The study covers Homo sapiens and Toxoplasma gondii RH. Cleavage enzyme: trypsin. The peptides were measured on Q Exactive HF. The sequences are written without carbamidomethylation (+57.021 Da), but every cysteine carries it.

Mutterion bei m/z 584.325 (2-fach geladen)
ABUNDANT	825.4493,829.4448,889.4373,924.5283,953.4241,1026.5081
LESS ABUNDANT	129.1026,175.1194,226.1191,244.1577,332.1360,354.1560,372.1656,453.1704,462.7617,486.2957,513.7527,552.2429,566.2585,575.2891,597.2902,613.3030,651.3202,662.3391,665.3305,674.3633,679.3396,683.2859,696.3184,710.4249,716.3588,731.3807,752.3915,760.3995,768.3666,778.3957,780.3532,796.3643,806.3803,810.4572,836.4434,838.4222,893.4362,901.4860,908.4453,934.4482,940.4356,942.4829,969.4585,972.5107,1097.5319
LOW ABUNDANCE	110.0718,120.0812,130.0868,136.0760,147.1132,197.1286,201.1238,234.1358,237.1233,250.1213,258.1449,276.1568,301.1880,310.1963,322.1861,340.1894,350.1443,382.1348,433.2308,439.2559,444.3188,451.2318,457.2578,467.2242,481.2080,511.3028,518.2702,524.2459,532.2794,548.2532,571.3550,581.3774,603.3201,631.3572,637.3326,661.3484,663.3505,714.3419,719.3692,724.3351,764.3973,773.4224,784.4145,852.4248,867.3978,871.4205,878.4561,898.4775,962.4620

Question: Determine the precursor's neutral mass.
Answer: With 1.00728 as the proton mass, (m/z − 1.00728) × 2 = 1166.635 Da.

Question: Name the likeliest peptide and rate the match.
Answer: GSVVDEHALLK
Confidence: secure

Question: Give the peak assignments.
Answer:
- y7, 825.4493
- y6, 710.4249
- b3-H2O, 226.1191
- b9, 908.4453
- y8²⁺, 462.7617
- y1-H2O, 129.1026
- y1, 147.1132
- y5, 581.3774
- immonium H, 110.0718
- y4, 444.3188
- b7, 724.3351
- y1-NH3, 130.0868